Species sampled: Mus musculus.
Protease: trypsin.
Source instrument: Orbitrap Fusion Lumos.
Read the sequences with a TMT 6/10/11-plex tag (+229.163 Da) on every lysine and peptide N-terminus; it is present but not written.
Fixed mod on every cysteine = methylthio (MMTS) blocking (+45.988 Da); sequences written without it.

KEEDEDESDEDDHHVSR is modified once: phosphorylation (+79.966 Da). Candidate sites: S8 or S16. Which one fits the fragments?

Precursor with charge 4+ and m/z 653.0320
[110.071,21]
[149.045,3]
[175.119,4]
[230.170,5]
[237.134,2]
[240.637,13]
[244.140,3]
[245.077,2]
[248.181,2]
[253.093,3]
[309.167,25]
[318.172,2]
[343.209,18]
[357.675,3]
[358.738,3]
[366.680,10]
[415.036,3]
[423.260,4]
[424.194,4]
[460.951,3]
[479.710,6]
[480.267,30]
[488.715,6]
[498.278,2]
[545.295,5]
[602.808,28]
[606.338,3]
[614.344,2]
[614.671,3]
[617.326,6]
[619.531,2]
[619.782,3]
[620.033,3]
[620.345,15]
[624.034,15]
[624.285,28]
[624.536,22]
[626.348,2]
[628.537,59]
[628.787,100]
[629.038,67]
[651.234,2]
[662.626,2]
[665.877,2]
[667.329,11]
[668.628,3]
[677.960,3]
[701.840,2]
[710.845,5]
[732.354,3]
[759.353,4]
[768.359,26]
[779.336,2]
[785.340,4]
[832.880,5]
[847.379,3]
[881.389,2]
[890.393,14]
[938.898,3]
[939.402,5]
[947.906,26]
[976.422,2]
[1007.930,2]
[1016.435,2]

The site of modification is S16; the peptide is KEEDEDESDEDDHHVS(ph)R. S16, not S8, is consistent with b9²⁺ at 768.359, b11²⁺ at 890.393 and b12²⁺ at 947.906.

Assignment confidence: secure, 99%
Annotated peaks: 175.12 [y1], 358.74 [b2²⁺], 423.26 [b3²⁺], 545.30 [b5²⁺], 602.81 [b6²⁺], 667.33 [b7²⁺], 710.85 [b8²⁺], 768.36 [b9²⁺], 832.88 [b10²⁺], 890.39 [b11²⁺], 947.91 [b12²⁺], 1016.44 [b13²⁺], 677.96 [b13³⁺], 244.14 [y2-H3PO4], 343.21 [y3-H3PO4], 480.27 [y4-H3PO4], 240.64 [y4-H3PO4²⁺], 617.33 [y5-H3PO4], 309.17 [y5-H3PO4²⁺], 732.35 [y6-H3PO4], 366.68 [y6-H3PO4²⁺], 847.38 [y7-H3PO4], 424.19 [y7-H3PO4²⁺], 976.42 [y8-H3PO4], 488.72 [y8-H3PO4²⁺], 701.84 [b8-H2O²⁺], 759.35 [b9-H2O²⁺], 881.39 [b11-H2O²⁺], 938.90 [b12-H2O²⁺], 939.40 [b12-NH3²⁺], 1007.93 [b13-NH3²⁺], 628.54 [p-H3PO4⁴⁺], 237.13 [int HV], 245.08 [int ED], 253.09 [int DH], 110.07 [imm. H], 230.17 [whole tag], 628.79 [p-H3PO4⁴⁺ isotope], 629.04 [p-H3PO4⁴⁺ 2nd isotope]